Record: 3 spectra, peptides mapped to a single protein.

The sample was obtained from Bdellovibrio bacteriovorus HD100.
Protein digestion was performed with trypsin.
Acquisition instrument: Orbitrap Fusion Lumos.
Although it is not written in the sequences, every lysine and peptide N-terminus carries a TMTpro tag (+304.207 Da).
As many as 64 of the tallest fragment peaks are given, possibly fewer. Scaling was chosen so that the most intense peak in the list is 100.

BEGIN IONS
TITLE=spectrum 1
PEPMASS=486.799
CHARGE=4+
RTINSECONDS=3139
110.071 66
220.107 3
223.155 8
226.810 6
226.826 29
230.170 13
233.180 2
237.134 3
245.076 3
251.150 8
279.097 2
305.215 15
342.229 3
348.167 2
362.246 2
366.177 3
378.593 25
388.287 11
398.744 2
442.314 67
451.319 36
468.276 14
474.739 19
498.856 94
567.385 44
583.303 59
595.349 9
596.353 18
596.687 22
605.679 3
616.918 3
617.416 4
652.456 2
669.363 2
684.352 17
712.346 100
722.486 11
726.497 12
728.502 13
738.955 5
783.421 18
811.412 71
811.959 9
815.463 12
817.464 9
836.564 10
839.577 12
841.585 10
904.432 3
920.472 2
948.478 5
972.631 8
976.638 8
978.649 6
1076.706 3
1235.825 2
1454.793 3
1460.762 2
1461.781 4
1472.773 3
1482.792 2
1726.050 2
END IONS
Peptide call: YDEVHLKK
Est. probability: 99%
Peaks accounted for: 451.319: y1+; 442.314: y2++; 498.856: y3++; 567.385: y4++; 378.593: y4+++; 616.918: y5++; 738.955: y7++; 468.276: b1+; 583.303: b2+; 712.346: b3+; 811.412: b4+; 948.478: b5+; 474.739: b5++; 684.352: a3+; 783.421: a4+; 920.472: a5+; 223.155: HL-CO internal; 237.134: VH internal; 245.076: DE internal; 251.150: HL internal; 348.167: EVH-H2O internal; 366.177: EVH internal; 110.071: Imm-H; 305.215: whole tag; 617.416: y5++ M+1

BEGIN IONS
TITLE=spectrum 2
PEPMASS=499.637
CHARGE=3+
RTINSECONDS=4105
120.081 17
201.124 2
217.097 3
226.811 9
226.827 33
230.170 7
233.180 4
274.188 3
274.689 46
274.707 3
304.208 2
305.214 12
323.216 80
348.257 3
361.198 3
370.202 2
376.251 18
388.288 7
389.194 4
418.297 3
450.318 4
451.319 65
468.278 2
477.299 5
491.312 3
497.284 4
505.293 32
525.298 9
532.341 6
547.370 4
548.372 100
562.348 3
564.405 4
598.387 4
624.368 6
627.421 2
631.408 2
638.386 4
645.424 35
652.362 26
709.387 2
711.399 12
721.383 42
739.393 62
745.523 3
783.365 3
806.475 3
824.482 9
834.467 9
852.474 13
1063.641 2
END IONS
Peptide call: AEFSLPPK
Est. probability: 99%
Peaks accounted for: 451.319: y1+; 548.372: y2+; 274.689: y2++; 645.424: y3+; 323.216: y3++; 376.251: b1+; 505.293: b2+; 652.362: b3+; 739.393: b4+; 852.474: b5+; 721.383: b4-H2O+; 834.467: b5-H2O+; 348.257: a1+; 477.299: a2+; 624.368: a3+; 711.399: a4+; 824.482: a5+; 201.124: SL internal; 120.081: Imm-F; 305.214: whole tag

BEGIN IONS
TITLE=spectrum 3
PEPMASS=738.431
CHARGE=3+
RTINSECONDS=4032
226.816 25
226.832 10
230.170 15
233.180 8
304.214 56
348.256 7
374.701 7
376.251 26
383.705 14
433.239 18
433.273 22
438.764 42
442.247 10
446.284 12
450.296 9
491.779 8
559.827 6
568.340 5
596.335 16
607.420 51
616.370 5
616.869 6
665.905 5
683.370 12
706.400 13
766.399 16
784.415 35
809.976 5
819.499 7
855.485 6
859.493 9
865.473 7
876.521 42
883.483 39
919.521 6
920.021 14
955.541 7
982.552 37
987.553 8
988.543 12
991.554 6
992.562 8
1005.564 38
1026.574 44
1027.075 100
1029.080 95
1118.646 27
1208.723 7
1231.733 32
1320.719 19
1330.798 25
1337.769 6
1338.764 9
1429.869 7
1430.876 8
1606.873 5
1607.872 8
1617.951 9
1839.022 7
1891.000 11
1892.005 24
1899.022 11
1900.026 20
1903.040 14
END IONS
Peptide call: AGYSTVVLIEGPDKR
Est. probability: 99%
Peaks accounted for: 607.420: y2+; 304.214: y2++; 819.499: y4+; 876.521: y5+; 438.764: y5++; 1005.564: y6+; 1118.646: y7+; 559.827: y7++; 1231.733: y8+; 616.370: y8++; 1330.798: y9+; 665.905: y9++; 1429.869: y10+; 1617.951: y12+; 919.521: y14++; 376.251: b1+; 433.273: b2+; 596.335: b3+; 683.370: b4+; 784.415: b5+; 883.483: b6+; 982.552: b7+; 1208.723: b9+; 1337.769: b10+; 1606.873: b13+; 859.493: y5-NH3+; 987.553: y6-H2O+; 988.543: y6-NH3+; 766.399: b5-H2O+; 865.473: b6-H2O+; 348.256: a1+; 568.340: a3+; 855.485: a6+; 616.869: y8++ M+1; 1338.764: b10+ M+1; 1430.876: y10+ M+1; 1607.872: b13+ M+1

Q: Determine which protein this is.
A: Endonuclease/exonuclease/phosphatase domain-containing protein (Bd2360, Q6MKM8).

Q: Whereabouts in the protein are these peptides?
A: AEFSLPPK (29-36), AGYSTVVLIEGPDKR (148-162), YDEVHLKK (332-339).

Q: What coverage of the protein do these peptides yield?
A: Coverage 8% (31/395 residues).